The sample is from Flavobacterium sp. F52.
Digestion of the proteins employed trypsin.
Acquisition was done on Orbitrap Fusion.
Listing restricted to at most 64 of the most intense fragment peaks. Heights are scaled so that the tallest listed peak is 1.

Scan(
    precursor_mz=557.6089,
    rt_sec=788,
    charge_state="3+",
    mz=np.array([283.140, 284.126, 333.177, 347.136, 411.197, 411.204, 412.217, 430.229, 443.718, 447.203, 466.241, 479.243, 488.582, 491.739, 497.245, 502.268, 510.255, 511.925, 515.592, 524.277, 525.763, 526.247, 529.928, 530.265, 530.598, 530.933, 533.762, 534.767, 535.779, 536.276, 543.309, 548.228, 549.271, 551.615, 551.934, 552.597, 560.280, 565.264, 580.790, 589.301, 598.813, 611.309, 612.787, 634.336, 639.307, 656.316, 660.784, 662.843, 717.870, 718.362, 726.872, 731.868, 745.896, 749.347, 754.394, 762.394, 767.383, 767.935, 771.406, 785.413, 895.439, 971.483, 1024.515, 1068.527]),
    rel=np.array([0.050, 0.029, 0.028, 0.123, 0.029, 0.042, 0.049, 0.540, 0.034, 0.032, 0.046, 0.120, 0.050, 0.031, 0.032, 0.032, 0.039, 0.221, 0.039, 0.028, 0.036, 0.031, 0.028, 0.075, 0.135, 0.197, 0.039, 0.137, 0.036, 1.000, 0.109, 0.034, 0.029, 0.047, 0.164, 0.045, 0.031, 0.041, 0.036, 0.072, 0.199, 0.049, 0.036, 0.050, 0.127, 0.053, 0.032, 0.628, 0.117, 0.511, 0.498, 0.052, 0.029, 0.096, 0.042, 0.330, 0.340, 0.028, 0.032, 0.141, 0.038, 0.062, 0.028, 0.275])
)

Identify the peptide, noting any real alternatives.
{"M[+15.9949]AQGAKPGEGGQLPGEK": "near certain"}

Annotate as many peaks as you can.
b3-CH4SO (283.14); y3 (333.18); b3 (347.14); b5-CH4SO (411.20); y4-H2O (412.22); y4 (430.23); y11-H2O^2+ (525.76); y11-NH3^2+ (526.25); y11^2+ (534.77); parent-CH4SO^3+ (536.28); y5 (543.31); parent-H2O^3+ (551.62); parent-NH3^3+ (551.93); y12^2+ (598.81); b13-NH3^2+ (612.79); y13^2+ (634.34); y14^2+ (662.84); y15-H2O^2+ (717.87); y15-NH3^2+ (718.36); y15^2+ (726.87); y16^2+ (762.39); y8 (785.41); y10 (971.48); y11 (1068.53)

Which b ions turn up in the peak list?
b3.

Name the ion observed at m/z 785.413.
Identity of m/z 785.413: y8 - the last 8 residues (GGQLPGEK), charge 1+.